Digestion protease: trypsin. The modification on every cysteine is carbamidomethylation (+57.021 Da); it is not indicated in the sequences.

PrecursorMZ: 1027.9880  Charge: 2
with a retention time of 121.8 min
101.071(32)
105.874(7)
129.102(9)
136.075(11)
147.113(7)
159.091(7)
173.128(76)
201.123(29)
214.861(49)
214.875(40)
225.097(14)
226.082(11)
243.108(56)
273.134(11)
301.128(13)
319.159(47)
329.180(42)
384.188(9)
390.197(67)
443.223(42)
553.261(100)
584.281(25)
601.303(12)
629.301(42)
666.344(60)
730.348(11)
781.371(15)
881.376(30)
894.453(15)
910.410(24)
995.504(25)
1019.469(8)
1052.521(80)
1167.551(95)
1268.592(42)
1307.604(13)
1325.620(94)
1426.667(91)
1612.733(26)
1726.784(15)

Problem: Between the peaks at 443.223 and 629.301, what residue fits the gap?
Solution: With a residue mass of 186.079, tryptophan (W) matches the gap of 186.078.

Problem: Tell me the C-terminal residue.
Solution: Residue: lysine (K).

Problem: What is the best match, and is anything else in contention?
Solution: SIQNWTGTN(+0.98)GTLDIYAGDK
Reliability: 0.99

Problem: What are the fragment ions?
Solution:
553.261  y5
1167.551  y11
1325.620  y13
1426.667  y14
1052.521  y10
173.128  a2
390.197  y4
666.344  y6
243.108  internal QN
319.159  y3
443.223  b4
629.301  b5
329.180  b3
1268.592  y12
101.071  imm(Q)
201.123  b2
1612.733  y15
995.504  y9
584.281  y11^2
781.371  y7
894.453  y8
1726.784  y16
1307.604  y13-18
301.128  internal NW
601.303  a5
136.075  imm(Y)
730.348  b6
273.134  internal NW-28
129.102  y1-18
1019.469  p-17^2
159.091  imm(W)
147.113  y1

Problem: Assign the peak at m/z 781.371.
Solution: It is y7 at m/z 781.371: the last 7 residues (DIYAGDK), charge 1+.

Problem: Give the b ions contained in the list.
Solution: b2, b3, b4, b5 and b6.

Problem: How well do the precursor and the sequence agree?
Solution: We calculate m/z 1027.9869, so the error is +1.1 ppm.